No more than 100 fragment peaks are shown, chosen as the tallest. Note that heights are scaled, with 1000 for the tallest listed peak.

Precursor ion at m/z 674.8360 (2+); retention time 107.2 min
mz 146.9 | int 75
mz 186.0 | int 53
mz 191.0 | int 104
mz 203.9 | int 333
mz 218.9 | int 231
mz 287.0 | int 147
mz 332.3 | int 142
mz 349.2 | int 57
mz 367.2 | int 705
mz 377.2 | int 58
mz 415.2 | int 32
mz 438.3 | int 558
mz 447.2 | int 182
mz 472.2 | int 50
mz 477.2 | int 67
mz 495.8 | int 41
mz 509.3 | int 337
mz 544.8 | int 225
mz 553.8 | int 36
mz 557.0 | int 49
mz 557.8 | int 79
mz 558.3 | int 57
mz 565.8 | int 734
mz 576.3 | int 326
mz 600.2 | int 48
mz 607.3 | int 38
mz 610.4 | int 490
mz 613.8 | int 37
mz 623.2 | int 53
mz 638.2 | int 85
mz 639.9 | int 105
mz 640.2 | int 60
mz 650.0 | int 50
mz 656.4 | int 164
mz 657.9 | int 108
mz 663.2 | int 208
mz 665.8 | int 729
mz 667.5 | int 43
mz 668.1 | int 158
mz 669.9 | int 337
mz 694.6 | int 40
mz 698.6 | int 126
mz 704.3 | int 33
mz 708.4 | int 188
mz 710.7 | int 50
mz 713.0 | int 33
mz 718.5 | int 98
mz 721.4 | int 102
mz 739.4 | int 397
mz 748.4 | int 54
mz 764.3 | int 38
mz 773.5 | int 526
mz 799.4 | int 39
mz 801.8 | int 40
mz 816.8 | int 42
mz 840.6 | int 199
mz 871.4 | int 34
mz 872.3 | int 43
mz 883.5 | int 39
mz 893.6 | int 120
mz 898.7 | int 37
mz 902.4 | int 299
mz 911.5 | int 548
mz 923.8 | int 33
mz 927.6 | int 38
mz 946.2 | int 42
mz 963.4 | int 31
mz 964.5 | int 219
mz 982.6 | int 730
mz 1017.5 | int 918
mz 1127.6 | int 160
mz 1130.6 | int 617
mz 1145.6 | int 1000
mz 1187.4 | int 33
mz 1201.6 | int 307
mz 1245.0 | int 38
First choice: AFIDEYTAAYGK
Est. probability: 99%
PTMs: none | Chemical formula: C63H89N13O20 | Monoisotopic mass: 1347.6347 Da | Precursor error: +16.9 ppm | Intensity explained: 70% | Bonds covered: 9 of 11 | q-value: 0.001 | Protein: Branched-chain amino acid ABC transporter substrate-binding protein (DSCO28_11220, A0A5K7ZHU2) | Protein positions: 293-304 | Precursor neutral mass: 1347.657 Da
Fragment annotation: a2 191.0, b3 332.3, y3-H2O 349.2, y3 367.2, y4 438.3, b4 447.2, y5 509.3, b5-H2O 558.3, y10^2 565.8, b5 576.3, y6 610.4, prec-H2O^2 665.8, b6-H2O 721.4, b6 739.4, y7 773.5, b7 840.6, a8 883.5, b8-H2O 893.6, y8 902.4, b8 911.5, b9-H2O 964.5, b9 982.6, y9 1017.5, b10-H2O 1127.6, y10 1130.6, b10 1145.6

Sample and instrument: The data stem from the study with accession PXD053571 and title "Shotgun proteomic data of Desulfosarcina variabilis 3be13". Material from Desulfosarcina variabilis str. Montpellier was analysed. Sample details: strain: 3be13; material: cell pellet. Enzyme: trypsin. MS/MS acquired on Bruker Daltonics amaZon series. Fragments were measured at unit resolution, so match them within 0.5 m/z.